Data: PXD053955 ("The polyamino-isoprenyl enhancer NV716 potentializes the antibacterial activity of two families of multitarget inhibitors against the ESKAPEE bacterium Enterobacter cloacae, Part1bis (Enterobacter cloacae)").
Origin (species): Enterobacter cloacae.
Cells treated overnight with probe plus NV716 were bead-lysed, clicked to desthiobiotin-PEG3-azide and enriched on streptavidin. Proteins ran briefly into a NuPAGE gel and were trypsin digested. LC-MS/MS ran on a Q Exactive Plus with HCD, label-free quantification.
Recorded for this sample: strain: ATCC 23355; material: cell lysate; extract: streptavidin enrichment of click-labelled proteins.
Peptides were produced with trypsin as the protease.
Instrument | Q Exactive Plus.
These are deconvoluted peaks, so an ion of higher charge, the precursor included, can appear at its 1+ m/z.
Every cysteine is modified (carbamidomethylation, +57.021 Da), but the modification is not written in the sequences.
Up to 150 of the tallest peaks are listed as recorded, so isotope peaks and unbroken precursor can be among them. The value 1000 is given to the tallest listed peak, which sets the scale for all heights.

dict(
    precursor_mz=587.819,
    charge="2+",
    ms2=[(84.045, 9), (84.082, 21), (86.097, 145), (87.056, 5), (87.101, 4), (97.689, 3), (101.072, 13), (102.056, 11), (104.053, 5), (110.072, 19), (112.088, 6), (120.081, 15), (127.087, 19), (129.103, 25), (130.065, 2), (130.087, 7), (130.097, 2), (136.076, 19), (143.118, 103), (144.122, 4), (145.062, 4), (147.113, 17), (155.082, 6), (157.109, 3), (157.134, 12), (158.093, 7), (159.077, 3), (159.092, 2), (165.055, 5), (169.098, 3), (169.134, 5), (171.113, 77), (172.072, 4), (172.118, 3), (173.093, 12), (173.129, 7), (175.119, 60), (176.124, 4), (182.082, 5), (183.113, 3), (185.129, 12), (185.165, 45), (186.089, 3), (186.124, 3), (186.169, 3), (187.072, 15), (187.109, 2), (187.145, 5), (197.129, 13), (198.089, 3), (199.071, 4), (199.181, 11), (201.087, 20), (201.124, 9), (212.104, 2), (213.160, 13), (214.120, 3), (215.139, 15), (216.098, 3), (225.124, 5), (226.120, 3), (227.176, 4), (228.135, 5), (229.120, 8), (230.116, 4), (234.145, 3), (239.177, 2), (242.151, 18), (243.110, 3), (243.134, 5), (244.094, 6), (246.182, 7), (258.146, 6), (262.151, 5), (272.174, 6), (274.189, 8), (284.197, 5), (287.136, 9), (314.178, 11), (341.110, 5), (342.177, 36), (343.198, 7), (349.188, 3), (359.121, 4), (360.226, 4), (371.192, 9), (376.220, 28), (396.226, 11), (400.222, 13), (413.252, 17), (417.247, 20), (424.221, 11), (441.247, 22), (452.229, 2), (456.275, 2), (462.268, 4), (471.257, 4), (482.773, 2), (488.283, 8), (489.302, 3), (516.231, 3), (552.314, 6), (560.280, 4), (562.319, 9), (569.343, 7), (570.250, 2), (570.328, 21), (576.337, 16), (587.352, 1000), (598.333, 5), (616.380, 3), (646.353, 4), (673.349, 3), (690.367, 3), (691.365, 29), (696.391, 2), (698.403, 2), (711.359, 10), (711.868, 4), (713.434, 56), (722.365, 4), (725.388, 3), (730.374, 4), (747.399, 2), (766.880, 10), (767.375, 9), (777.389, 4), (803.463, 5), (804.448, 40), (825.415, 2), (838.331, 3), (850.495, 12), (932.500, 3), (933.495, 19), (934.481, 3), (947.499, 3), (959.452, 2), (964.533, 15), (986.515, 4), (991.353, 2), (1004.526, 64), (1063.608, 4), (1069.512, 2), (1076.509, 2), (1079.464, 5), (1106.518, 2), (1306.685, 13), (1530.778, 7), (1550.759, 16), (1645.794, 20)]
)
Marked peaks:
147.113: y1 +K
376.220: y3 +TQ
489.302: y4 +I
576.337: y5 +S
691.365: y6 +D
804.448: y7 +L
933.495: y8 +E
1004.526: y9 +A
171.113: b2 +AV
242.151: b3 +A
371.192: b4 +E
129.103: y1-H2O
130.087: y1-NH3
258.146: y2-NH3
673.349: y6-H2O
986.515: y9-H2O
143.118: a2
343.198: a4
84.045: imm(E-H2O)
84.082: imm(K-NH3)
86.097: imm(L/I)
101.072: imm(Q)
102.056: imm(E)
87.101: imm(L/I) isotope
144.122: a2 isotope
172.118: b2 isotope
Candidates:
1. AVAELDSITQK (confidence 0.99)
Modified residues: none
Molecular formula: C50H87N13O19
Calculated monoisotopic mass: 1173.6241 Da
Explained intensity: 26%
Backbone bonds with an ion: 8 of 10
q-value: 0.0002
Residues whose order the peaks leave open: A1-V2, T9-Q10